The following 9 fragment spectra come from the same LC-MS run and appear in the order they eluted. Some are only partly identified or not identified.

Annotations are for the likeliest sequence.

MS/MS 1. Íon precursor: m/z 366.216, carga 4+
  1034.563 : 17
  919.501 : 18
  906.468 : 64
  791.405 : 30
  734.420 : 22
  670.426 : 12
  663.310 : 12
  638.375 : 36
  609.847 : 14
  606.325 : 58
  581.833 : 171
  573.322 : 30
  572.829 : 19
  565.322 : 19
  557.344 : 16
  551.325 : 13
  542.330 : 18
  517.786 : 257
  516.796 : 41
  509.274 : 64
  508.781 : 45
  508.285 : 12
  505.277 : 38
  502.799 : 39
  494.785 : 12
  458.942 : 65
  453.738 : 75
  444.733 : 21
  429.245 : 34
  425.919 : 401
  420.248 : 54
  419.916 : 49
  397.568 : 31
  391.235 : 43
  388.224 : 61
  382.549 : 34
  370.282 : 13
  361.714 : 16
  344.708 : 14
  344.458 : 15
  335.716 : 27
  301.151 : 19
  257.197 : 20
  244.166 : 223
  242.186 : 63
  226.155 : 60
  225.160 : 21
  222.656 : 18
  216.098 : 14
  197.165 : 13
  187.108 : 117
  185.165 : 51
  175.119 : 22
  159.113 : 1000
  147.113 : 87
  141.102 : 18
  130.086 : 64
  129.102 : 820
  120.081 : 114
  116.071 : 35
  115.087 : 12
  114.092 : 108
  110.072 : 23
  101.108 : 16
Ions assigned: 147.113 is y1 +K | 244.166 is y2 +P | 391.235 is y3 +F | 505.277 is y4 +N | 606.325 is y5 +T | 734.420 is y6 +K | 906.468 is y8 +GD | 453.738 is y8(2+) | 1034.563 is y9 +K | 517.786 is y9(2+) | 581.833 is y10(2+) +K | 388.224 is y10(3+) | 638.375 is y11(2+) +L | 425.919 is y11(3+) | 458.942 is y12(3+) +V | 344.458 is y12(4+) | 187.108 is b2 +SV | 609.847 is b11(2+) | 129.102 is y1-H2O | 130.086 is y1-NH3 | 226.155 is y2-H2O | 444.733 is y8-H2O(2+) | 508.781 is y9-H2O(2+) | 509.274 is y9-NH3(2+) | 572.829 is y10-H2O(2+) | 573.322 is y10-NH3(2+) | 159.113 is a2 | 361.714 is precursor-H2O(4+) | 216.098 is TN internal | 242.186 is LK internal | 257.197 is KK internal | 301.151 is KGD internal | 370.282 is LKK internal | 429.245 is KKGD internal | 101.108 is imm(K) | 120.081 is imm(F) | 344.708 is y12(4+) isotope
Candidate peptides: {"SVLKKGDKTNFPK": "near certain, 99%"}

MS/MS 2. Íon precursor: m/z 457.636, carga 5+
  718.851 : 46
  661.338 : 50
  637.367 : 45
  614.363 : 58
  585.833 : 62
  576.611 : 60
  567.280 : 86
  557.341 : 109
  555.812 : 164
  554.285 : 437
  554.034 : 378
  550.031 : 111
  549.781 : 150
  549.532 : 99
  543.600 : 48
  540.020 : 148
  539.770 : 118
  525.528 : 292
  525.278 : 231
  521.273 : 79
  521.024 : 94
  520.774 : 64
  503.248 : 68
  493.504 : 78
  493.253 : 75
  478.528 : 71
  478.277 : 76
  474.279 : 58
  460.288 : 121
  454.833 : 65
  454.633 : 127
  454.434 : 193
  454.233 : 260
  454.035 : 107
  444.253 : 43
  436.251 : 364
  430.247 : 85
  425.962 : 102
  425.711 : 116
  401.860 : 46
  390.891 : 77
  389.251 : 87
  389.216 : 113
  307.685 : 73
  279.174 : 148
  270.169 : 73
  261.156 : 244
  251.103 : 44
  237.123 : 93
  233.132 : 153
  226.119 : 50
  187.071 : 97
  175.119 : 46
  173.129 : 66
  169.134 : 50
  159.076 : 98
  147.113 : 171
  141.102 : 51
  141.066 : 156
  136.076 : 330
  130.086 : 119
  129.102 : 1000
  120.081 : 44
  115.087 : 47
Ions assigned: 147.113 is y1 +K | 261.156 is y3 +GG | 389.251 is y4 +K | 460.288 is y5 +A | 557.341 is y6 +P | 279.174 is y6(2+) | 614.363 is y7 +G | 307.685 is y7(2+) | 389.216 is y8(2+) +Y | 187.071 is b2 +AD | 503.248 is b12(3+) | 576.611 is b14(3+) +YG | 129.102 is y1-H2O | 130.086 is y1-NH3 | 159.076 is a2 | 454.035 is precursor-H2O(5+) | 454.233 is precursor-NH3(5+) | 226.119 is GPA internal | 136.076 is imm(Y) | 454.434 is precursor-NH3(5+) isotope | 454.633 is precursor-NH3(5+) 2nd isotope | 454.833 is precursor-NH3(5+) 3rd isotope
Candidate peptides: {"ADKVRYDREMKDYGPAKGGK": "very likely, 90%"}

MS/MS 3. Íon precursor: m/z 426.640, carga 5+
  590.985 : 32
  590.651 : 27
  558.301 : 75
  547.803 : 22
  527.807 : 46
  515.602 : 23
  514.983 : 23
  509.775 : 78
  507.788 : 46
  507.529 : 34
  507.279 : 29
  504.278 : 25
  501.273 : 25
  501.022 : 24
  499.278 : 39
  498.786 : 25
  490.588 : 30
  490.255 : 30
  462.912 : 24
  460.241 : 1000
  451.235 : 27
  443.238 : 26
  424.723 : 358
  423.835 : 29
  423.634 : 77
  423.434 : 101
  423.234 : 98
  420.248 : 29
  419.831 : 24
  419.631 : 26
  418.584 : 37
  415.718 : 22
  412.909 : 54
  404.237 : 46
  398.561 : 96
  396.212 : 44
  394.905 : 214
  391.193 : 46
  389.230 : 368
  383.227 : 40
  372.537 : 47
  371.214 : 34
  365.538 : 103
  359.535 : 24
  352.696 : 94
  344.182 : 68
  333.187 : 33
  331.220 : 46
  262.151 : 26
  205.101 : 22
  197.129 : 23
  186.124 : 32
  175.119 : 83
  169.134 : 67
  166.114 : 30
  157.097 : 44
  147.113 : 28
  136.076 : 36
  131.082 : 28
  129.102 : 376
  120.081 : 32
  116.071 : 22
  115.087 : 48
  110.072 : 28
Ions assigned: 175.119 is y1 +R | 331.220 is y2 +R | 166.114 is y2(2+) | 352.696 is y5(2+) +PFE | 396.212 is y6(2+) +S | 424.723 is y7(2+) +G | 460.241 is y8(2+) +A | 509.775 is y9(2+) +V | 558.301 is y10(2+) +P | 372.537 is y10(3+) | 129.102 is b2(2+) +KK | 507.788 is b8(2+) | 371.214 is b9(3+) +P | 404.237 is b10(3+) +V | 443.238 is y3-NH3 | 344.182 is y5-NH3(2+) | 415.718 is y7-H2O(2+) | 451.235 is y8-H2O(2+) | 498.786 is b8-H2O(2+) | 499.278 is b8-NH3(2+) | 547.803 is b9-NH3(2+) | 423.234 is precursor-NH3(5+) | 169.134 is PV-CO internal | 186.124 is GK internal | 197.129 is PV internal | 120.081 is imm(F) | 423.434 is precursor-NH3(5+) isotope | 423.634 is precursor-NH3(5+) 2nd isotope | 423.835 is precursor-NH3(5+) 3rd isotope
Candidate peptides: {"KKEWGKKEPVAGSPFERR": "near certain, 99%"}

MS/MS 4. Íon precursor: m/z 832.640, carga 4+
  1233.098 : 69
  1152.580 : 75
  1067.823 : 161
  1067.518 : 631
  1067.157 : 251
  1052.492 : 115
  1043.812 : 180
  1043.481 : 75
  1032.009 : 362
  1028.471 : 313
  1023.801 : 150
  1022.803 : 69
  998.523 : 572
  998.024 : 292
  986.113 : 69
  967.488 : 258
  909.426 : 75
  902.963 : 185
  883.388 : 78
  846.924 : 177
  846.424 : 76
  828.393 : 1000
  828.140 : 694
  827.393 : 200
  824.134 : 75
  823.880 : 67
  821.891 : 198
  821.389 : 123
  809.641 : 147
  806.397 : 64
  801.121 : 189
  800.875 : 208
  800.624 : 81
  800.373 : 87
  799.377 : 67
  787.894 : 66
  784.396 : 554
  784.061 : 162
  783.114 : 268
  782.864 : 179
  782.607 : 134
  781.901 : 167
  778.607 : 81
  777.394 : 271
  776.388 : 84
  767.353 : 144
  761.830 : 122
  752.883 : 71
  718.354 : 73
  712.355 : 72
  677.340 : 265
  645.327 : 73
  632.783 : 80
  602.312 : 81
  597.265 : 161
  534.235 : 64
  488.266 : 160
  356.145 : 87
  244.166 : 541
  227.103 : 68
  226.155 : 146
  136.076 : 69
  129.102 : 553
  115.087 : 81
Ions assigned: 244.166 is y2 +PK | 781.901 is y13(2+) | 846.424 is y14(2+) +E | 902.963 is y15(2+) +L | 967.488 is y16(2+) +E | 645.327 is y16(3+) | 1032.009 is y17(2+) +E | 1067.518 is y18(2+) +A | 1152.580 is y20(2+) +GL | 800.373 is y27(4+) | 488.266 is b4 | 602.312 is b5 +N | 597.265 is b10(2+) | 632.783 is b11(2+) +A | 761.830 is b13(2+) +EE | 1028.471 is b26(3+) | 129.102 is y1-H2O | 226.155 is y2-H2O | 828.140 is precursor-NH3(4+) | 800.624 is y27(4+) isotope | 800.875 is y27(4+) 2nd isotope | 801.121 is y27(4+) 3rd isotope | 828.393 is precursor-NH3(4+) isotope | 846.924 is y14(2+) isotope
Candidate peptides: {"KAC[Carbamidomethyl]KNC[Carbamidomethyl]TC[Carbamidomethyl]GLAEELEKEKSREQMSSQPK picked at isotope +1": "very likely, 85%"}

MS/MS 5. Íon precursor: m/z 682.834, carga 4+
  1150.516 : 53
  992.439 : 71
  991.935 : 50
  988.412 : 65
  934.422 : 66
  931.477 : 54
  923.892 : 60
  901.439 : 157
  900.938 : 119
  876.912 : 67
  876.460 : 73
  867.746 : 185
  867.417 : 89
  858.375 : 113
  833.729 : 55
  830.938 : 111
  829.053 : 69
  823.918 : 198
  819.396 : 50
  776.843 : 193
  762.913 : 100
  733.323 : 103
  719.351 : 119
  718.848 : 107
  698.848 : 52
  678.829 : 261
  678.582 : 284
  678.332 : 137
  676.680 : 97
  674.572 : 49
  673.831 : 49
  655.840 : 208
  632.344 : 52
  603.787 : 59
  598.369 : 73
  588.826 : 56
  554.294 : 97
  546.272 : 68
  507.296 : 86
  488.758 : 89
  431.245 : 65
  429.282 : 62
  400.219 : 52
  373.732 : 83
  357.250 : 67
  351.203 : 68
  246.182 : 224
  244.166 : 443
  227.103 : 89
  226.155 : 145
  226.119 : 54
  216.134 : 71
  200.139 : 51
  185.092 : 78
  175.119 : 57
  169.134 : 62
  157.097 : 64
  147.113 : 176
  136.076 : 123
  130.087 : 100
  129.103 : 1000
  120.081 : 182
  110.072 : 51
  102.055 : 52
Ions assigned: 147.113 is y1 +K | 244.166 is y2 +P | 357.250 is y3 +L | 373.732 is y6(2+) +FNK | 431.245 is y7(2+) +D | 488.758 is y8(2+) +D | 546.272 is y9(2+) +D | 603.787 is y10(2+) +D | 733.323 is y13(2+) +GSD | 776.843 is y14(2+) +S | 858.375 is y15(2+) +Y | 923.892 is y16(2+) +M | 988.412 is y17(2+) +E | 1150.516 is y20(2+) +PKV | 833.729 is y22(3+) +AK | 867.417 is y23(3+) +T | 429.282 is b4 | 507.296 is b9(2+) | 588.826 is b10(2+) +Y | 632.344 is b11(2+) +S | 819.396 is b15(2+) | 876.912 is b16(2+) +D | 934.422 is b17(2+) +D | 991.935 is b18(2+) +D | 829.053 is b22(3+) | 129.103 is y1-H2O | 130.087 is y1-NH3 | 226.155 is y2-H2O | 678.332 is precursor-H2O(4+) | 678.582 is precursor-NH3(4+) | 200.139 is AK internal | 102.055 is imm(E) | 120.081 is imm(F) | 136.076 is imm(Y) | 678.829 is precursor-NH3(4+) isotope | 867.746 is y23(3+) isotope | 992.439 is b18(2+) isotope
Candidate peptides: {"KTAKPKVEMYSGSDDDDDFNKLPK": "near certain, 99%"}

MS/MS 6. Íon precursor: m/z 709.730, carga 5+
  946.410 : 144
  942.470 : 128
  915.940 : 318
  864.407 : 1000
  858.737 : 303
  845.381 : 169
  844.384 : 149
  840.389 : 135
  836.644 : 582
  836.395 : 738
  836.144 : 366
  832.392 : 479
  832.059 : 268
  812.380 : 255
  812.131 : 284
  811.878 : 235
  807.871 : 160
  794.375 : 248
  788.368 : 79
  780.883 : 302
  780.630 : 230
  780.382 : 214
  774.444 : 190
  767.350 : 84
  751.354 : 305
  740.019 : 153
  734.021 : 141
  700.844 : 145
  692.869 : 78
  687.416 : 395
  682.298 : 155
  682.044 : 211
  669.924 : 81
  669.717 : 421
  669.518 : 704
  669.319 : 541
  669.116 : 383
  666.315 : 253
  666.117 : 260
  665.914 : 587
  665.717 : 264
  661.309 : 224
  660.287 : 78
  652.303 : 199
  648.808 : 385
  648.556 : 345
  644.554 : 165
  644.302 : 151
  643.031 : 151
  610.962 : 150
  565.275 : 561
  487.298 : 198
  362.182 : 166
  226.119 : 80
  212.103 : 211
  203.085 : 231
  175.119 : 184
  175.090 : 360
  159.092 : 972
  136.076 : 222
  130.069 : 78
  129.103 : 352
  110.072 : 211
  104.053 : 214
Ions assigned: 175.119 is y1 +R | 487.298 is y4 +AIQ | 687.416 is y6 +SI | 774.444 is y7 +S | 915.940 is y16(2+) | 610.962 is y16(3+) | 832.392 is y21(3+) | 203.085 is b2 +MA | 767.350 is b7 | 175.090 is a2 | 565.275 is PPQNQ internal | 751.354 is PPQNQW internal | 104.053 is imm(M) | 110.072 is imm(H) | 136.076 is imm(Y) | 159.092 is imm(W)
Candidate peptides: {"MAPPQNQWPN[Deamidated]YEEKPHMHTDSNHSSIAIQR": "toss-up, 50%", "MAPPQNQWPNYEEKPHMHTDSNHSSIAIQR picked at isotope +1": "long shot, 15%", "MAPPQN[Deamidated]QWPNYEEKPHMHTDSNHSSIAIQR": "long shot, 5%", "MAPPQNQ[Deamidated]WPNYEEKPHMHTDSNHSSIAIQR": "long shot, 5%"}

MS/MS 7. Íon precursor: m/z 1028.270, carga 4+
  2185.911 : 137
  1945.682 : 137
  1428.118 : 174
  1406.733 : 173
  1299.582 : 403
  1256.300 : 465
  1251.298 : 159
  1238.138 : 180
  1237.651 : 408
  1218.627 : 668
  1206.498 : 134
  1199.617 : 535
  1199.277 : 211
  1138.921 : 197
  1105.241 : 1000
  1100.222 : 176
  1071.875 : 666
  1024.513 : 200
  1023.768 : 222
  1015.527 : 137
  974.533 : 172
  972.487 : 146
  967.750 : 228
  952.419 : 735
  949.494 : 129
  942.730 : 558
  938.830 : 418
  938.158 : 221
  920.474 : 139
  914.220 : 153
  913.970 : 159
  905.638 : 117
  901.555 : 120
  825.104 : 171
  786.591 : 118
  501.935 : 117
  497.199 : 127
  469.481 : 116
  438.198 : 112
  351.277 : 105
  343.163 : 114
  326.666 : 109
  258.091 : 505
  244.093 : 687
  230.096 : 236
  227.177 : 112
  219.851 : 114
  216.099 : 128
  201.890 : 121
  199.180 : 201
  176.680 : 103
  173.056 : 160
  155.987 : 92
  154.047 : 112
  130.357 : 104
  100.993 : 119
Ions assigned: 974.533 is y9 | 825.104 is y22(3+) | 1406.733 is y25(2+) +PIE | 938.158 is y25(3+) | 1071.875 is y29(3+) | 1199.277 is y33(3+) | 173.056 is b2 +DG | 244.093 is b3 +A | 343.163 is b4 +V | 1199.617 is y11-H2O | 497.199 is b6-H2O | 216.099 is a3 | 1023.768 is precursor-H2O(4+)
Candidate peptides: {"DGAVN[Deamidated]GPSVVGDQTPIEPQTSIERLTETKDGSGLEEKVR": "long shot, 30%", "DGAVNGPSVVGDQTPIEPQ[Deamidated]TSIERLTETKDGSGLEEKVR": "long shot, 15%", "DGAVNGPSVVGDQTPIEPQTSIERLTETKDGSGLEEKVR picked at isotope +1": "long shot, 10%"}

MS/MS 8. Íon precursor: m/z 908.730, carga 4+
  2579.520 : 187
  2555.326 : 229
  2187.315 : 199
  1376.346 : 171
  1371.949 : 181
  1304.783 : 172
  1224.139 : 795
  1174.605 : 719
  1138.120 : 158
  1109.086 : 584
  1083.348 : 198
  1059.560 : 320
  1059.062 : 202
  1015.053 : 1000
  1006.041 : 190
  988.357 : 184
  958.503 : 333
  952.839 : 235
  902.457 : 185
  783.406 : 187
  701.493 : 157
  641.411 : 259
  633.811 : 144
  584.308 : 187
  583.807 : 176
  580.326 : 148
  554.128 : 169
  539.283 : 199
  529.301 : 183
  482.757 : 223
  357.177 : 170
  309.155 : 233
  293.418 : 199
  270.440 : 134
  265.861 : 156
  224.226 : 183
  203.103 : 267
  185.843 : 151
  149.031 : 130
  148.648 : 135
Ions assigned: 641.411 is y5 | 1015.053 is y18(2+) | 1109.086 is y20(2+) +TS | 1174.605 is y21(2+) +M | 783.406 is y21(3+) | 1224.139 is y22(2+) +V | 203.103 is b2 +TT | 1006.041 is y18-H2O(2+) | 357.177 is TPSA internal
Candidate peptides: {"TTPSATSLPQTVVMTSPVTLTSQTTKTDDPQLKR picked at isotope +1": "toss-up, 60%"}

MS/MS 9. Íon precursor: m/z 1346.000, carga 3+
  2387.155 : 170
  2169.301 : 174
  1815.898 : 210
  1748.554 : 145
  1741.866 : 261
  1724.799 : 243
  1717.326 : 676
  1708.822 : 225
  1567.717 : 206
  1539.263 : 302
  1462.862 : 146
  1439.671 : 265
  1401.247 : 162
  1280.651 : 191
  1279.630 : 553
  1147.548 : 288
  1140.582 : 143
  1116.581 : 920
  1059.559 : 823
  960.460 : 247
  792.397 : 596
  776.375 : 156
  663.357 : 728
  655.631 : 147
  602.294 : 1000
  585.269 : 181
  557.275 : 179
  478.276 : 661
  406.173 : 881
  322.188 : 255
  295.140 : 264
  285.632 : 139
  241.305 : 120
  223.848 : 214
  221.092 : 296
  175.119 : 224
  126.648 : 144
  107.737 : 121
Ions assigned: 175.119 is y1 +R | 322.188 is y2 +F | 478.276 is y4 +GV | 663.357 is y6 +GQ | 792.397 is y7 +E | 1059.559 is y10 +PGI | 1116.581 is y11 +G | 1279.630 is y12 +Y | 1439.671 is y13 +C[Carbamidomethyl] | 1567.717 is y14 +Q | 1147.548 is y22(2+) | 1717.326 is y32(2+) | 221.092 is b2 +YG | 406.173 is b4 +GQ | 602.294 is b6 +PV | 960.460 is b9 +PNF | 1708.822 is y32-NH3(2+) | 585.269 is b6-NH3
Candidate peptides: {"YGGQPVPNFPSKLQVEPAVDTSGVQC[Carbamidomethyl]YGPGIEGQGVFR picked at isotope +1": "very likely, 90%"}

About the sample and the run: The biological material was derived from Homo sapiens. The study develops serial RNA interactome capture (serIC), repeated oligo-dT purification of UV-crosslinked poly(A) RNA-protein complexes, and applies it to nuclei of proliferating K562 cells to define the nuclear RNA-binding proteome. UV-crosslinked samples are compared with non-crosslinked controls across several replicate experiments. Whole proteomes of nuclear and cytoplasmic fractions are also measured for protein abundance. Sample conditions: strain: K562; material: cytoplasmic fraction; extract: total protein; method: nanoLC-MS/MS Q Exactive Plus, data-dependent; fraction: unfractionated. The protease used was trypsin. Acquired with HCD fragmentation.